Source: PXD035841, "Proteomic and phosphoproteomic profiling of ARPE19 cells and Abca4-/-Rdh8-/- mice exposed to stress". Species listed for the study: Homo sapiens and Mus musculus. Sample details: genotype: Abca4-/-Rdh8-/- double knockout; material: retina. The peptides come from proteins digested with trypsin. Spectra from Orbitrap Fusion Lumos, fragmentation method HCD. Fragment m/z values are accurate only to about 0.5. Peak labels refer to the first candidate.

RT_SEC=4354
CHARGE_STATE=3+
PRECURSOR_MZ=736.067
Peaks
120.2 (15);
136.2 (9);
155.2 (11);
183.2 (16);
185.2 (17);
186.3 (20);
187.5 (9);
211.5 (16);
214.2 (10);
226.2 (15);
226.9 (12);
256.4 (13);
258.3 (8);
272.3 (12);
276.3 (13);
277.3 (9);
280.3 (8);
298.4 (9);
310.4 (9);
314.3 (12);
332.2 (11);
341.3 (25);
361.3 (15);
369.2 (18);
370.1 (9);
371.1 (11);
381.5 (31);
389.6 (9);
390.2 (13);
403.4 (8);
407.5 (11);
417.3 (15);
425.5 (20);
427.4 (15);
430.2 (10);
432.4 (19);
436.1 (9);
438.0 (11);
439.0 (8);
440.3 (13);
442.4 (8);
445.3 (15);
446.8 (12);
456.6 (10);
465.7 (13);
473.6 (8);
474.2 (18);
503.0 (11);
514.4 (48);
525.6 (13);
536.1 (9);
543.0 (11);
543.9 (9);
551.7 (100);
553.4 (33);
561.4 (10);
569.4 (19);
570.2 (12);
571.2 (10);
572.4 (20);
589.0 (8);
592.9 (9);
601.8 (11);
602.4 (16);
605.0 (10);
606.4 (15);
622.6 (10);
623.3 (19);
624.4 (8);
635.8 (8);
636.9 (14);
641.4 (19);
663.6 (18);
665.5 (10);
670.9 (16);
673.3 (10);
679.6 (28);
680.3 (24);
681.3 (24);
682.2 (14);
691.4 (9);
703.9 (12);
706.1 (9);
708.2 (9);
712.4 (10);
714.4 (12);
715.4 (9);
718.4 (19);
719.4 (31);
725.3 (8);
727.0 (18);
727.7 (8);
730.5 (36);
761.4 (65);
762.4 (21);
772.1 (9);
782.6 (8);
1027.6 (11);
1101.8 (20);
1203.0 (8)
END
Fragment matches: 761.4 [y7], 381.5 [y7++], 551.7 [y10++ +PQD], 155.2 [b2 +PG], 369.2 [b4 +TL], 772.1 [b15++], 503.0 [b10++ or y9++], 553.4 [b6 or b11++], 601.8 [y11++ or b12++], 730.5 [prec-H2O+++], 120.2 [imm. F], 762.4 [y7 iso1]
Candidates:
1. PGTLSPQPLLTPQDPAALSFR [99%]
Bond coverage: 5 of 20
Protein: Purkinje cell protein 2 (Pcp2, P12660)
Protein positions: 88-108
Protein's organism: Mus musculus
Order taken from the database: P1-G2, T3-L4, S5-T11, P12-D14, A16-R21